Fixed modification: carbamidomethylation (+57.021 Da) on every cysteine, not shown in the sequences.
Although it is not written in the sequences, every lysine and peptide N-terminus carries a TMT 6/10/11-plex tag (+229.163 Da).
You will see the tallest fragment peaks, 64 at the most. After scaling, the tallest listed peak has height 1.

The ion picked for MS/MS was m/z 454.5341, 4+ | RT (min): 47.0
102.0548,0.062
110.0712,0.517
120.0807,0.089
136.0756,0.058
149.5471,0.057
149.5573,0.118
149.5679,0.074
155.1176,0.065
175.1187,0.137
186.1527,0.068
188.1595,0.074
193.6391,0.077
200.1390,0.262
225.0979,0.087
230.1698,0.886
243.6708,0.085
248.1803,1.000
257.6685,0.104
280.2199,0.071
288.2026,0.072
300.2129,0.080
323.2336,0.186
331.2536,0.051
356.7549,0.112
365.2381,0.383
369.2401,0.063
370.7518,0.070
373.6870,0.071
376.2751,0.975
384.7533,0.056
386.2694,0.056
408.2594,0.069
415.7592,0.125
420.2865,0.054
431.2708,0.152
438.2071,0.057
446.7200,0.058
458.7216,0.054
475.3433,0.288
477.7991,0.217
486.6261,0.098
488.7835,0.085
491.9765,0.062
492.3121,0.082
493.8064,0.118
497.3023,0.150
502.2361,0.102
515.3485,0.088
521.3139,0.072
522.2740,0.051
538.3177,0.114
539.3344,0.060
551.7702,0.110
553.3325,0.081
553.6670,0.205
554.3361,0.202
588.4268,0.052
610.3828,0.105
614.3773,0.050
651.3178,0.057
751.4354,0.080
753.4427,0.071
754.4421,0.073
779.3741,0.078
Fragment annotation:
- y1, 376.2751
- y3++, 323.2336
- y5++, 431.2708
- y6++, 488.7835
- y7++, 538.3177
- b1, 386.2694
- b1++, 193.6391
- b2++, 257.6685
- b4++, 370.7518
- b5++, 420.2865
- b6++, 477.7991
- b7++, 521.3139
- y2-NH3, 515.3485
- b2-NH3, 497.3023
- b3-NH3, 610.3828
- Imm-E, 102.0548
- whole tag, 230.1698
Sequence: RQIIVDSEIRK (0.99)
Mods: only the fixed ones
Chemical formula: C74[13C]8H145N21[15N]2O22
Calculated monoisotopic mass: 1814.1144 Da
Error: -3.9 ppm
Cleavages seen: 8 of 10
Observed mass: 1814.107 Da

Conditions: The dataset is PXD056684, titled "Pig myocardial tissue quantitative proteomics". organism=Sus scrofa domesticus. The digesting enzyme was trypsin. How were the spectra acquired? On Orbitrap Fusion, using HCD.